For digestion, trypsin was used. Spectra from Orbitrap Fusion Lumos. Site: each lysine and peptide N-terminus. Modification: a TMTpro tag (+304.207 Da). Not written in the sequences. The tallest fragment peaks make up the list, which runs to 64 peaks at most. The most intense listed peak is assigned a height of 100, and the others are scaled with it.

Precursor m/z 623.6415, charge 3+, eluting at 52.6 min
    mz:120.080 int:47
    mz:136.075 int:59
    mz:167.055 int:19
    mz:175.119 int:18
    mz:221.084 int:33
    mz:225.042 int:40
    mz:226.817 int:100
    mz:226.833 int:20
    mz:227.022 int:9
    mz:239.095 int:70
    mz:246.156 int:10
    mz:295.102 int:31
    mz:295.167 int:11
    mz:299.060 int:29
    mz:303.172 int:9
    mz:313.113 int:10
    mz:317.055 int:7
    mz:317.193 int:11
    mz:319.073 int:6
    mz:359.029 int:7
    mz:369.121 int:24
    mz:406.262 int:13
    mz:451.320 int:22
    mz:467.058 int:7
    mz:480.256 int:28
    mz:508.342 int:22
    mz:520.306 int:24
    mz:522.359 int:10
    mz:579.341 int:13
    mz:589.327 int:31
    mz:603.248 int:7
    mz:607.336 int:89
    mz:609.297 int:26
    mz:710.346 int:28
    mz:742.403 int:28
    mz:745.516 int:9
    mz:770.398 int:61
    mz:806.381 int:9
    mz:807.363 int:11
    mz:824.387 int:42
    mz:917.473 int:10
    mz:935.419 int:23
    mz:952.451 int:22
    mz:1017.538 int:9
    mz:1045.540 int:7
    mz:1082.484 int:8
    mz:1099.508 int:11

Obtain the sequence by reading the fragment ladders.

Given a precursor m/z of 623.6415 and a charge of 3+, the neutral mass equals 1867.903 Da.

Stepping through the y ions from the C-terminus, beginning from water plus a proton (19.018):
y1 175.119: +156.101 = R
y2 246.156: +71.037 = A
y3 317.193: +71.037 = A
y4 480.256: +163.063 = Y
y5 609.297: +129.041 = E
y6 710.346: +101.049 = T
y7 824.387: +114.041 = N
y8 952.451: +128.064 = Q
y9 1099.508: +147.057 = F
End of the y ladder to MH+: 769.40 = an unresolved gap

In the b series, reading runs from the N-terminus and begins at a proton (1.007):
b1 406.262: +405.255 = T with the terminal +304.21
b2 520.306: +114.044 = N
b3 607.336: +87.030 = S
b4 770.398: +163.062 = Y
b5 917.473: +147.075 = F

The sequence assigned to this spectrum is TNSYFQNTEYAAR, and its computed mass is 1867.903 Da.

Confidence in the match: 99%
Ion assignments: 607.34 b3; 770.40 b4; 136.08 imm. Y; 120.08 imm. F; 824.39 y7; 589.33 b3-H2O; 480.26 y4; 742.40 a4; 710.35 y6; 609.30 y5; 520.31 b2; 935.42 y8-NH3; 952.45 y8; 175.12 y1; 406.26 b1; 579.34 a3; 807.36 y7-NH3; 317.19 y3; 1099.51 y9; 917.47 b5; 246.16 y2; 806.38 y7-H2O; 1082.48 y9-NH3